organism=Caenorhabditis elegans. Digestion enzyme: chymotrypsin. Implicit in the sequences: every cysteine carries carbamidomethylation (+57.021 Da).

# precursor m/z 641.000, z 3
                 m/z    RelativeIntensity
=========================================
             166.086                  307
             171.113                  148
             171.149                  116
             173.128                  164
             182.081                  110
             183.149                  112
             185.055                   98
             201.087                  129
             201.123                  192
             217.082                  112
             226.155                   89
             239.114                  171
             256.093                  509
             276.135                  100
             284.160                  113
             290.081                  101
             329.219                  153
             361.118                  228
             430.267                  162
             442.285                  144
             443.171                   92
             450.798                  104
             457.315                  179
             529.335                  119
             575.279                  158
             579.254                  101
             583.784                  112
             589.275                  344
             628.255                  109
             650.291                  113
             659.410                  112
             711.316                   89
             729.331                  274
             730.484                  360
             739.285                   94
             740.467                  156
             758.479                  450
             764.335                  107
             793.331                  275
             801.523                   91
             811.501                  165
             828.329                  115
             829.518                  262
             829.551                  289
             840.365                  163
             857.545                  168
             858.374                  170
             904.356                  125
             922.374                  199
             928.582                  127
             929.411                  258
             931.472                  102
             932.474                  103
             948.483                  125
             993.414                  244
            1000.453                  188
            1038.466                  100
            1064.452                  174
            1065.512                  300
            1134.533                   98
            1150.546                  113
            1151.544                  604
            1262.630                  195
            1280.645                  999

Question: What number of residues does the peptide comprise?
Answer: Residues: 18.

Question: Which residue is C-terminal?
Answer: It is phenylalanine (F).

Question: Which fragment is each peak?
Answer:
166.086  y1
276.135  y2-H2O
329.219  b3
430.267  int(TVKT)
443.171  int(GM[+15.9949]HT)
457.315  b4
589.275  y5
659.410  b6
729.331  y7-CH4SO
730.484  a7
740.467  b7-H2O
758.479  b7
793.331  y7
829.551  a8
857.545  b8
858.374  y8-CH4SO
904.356  y8-H2O
922.374  y8
928.582  b9
929.411  y9-CH4SO
993.414  y9
1000.453  y10-CH4SO
1064.452  y10

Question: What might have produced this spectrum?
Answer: KTVKTTVVAAEGM[+15.9949]HTGQF
Reliability: near certain, 99%
Alternative assignments: none in contention

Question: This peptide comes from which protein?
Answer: Large ribosomal subunit protein uL2 (rpl-8, Q9XVF7), residues 70 to 87.